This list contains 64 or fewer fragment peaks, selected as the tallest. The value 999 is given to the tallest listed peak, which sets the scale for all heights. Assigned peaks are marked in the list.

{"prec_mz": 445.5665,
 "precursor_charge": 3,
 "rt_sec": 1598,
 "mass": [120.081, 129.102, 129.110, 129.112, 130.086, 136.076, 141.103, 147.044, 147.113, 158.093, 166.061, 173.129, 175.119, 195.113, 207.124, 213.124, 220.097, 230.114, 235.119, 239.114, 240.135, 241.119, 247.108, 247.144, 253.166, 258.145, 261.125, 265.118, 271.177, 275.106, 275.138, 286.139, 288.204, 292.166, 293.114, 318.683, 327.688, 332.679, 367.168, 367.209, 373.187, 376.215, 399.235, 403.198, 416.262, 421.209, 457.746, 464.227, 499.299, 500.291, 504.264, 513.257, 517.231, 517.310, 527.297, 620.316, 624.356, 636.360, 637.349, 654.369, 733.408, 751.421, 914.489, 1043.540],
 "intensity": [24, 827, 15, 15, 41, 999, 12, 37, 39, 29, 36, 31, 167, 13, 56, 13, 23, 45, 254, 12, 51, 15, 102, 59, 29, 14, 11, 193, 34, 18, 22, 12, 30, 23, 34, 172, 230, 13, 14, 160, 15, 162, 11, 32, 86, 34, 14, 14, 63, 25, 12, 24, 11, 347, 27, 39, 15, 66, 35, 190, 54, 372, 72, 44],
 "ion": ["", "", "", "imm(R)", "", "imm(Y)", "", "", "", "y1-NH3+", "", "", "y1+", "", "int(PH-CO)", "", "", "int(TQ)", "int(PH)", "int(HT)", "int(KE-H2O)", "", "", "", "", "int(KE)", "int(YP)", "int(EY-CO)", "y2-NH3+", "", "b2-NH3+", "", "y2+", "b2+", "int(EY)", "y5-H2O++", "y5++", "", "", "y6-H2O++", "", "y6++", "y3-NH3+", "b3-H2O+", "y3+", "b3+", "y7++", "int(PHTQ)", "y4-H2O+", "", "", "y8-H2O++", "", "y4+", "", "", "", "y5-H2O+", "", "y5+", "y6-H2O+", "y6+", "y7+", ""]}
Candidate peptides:
1) YKEYPHTQIR, 99%
Modified residues: none; Calculated mass: 1333.6779 Da; Precursor error: -0.2 ppm; Cleavages seen: 8 of 9; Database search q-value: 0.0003; From protein: Uncharacterized protein (TDE_2416, Q73JK2); Position in protein: 122-131; Taxon: Treponema denticola; Observed mass: 1333.678 Da; Residues whose order the peaks leave open: Y1-K2

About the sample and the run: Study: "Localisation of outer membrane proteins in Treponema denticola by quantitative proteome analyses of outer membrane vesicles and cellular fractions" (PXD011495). Biological source: Treponema denticola ATCC 35405. Conditions of this sample: strain: ATCC 35405. For digestion, trypsin was used. Run on Q Exactive, fragmented with HCD.